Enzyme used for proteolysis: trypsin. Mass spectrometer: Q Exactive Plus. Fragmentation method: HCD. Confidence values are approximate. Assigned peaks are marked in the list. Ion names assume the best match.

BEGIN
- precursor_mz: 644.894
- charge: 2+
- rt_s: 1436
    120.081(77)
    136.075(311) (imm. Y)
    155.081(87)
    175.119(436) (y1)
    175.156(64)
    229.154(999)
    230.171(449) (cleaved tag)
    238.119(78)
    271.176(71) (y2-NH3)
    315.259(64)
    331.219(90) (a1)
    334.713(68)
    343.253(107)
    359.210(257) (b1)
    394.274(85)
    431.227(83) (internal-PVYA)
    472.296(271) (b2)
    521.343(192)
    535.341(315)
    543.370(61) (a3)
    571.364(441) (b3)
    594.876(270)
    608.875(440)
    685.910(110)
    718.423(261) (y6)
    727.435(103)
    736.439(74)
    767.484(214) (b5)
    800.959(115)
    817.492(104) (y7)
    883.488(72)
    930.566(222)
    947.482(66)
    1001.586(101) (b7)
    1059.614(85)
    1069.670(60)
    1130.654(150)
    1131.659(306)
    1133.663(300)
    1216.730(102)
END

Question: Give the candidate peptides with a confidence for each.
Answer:
- (+229.16)-ELVPVYAIR (99%)

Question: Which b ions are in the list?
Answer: b1, b2, b3, b5 and b7.